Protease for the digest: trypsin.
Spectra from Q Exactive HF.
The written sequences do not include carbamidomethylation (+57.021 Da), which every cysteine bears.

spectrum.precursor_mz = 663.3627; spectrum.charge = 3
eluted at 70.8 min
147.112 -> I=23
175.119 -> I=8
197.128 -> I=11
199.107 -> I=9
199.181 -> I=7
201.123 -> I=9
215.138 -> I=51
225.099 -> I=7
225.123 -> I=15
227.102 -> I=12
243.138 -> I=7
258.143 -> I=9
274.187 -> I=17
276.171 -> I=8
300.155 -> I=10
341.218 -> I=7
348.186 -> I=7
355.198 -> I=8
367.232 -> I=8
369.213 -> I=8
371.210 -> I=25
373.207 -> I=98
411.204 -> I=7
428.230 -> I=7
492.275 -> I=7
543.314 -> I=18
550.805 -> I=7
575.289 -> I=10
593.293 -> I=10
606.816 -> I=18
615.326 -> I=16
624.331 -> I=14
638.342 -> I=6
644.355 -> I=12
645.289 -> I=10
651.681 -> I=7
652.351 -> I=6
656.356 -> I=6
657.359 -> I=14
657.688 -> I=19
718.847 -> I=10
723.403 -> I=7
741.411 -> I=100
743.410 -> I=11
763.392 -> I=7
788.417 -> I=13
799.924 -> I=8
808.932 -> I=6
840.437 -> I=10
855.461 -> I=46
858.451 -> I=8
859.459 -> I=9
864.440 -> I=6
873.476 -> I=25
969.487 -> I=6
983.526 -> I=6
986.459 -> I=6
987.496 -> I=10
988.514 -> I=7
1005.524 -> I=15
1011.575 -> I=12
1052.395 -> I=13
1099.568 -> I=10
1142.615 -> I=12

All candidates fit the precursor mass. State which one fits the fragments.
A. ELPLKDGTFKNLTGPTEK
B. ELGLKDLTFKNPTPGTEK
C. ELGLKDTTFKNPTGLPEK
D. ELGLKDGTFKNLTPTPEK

C: ELGLKDTTFKNPTGLPEK. b and y ion matches: 5 for A, 6 for B, 17 for C and 8 for D.

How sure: very strong, 99%
Fragment assignments:
y1	147.112
internal PT	199.107
a2	215.138
b2-18	225.123
internal PE	227.102
b2	243.138
y2-18	258.143
internal FK	276.171
b3	300.155
y3-18	355.198
internal PTGL	369.213
y7(2+)	371.210
y3	373.207
y8(2+)	428.230
y9(2+)	492.275
y5	543.314
b11-18(2+)	615.326
b11(2+)	624.331
b6-18	638.342
y6	644.355
b6	656.356
p-18(3+)	657.359
p-17(3+)	657.688
y7-18	723.403
y7	741.411
y14(2+)	788.417
b15-17(2+)	799.924
b8-18	840.437
y8	855.461
b8	858.451
b8 iso1	859.459
y16(2+)	873.476
b9-18	987.496
b9	1005.524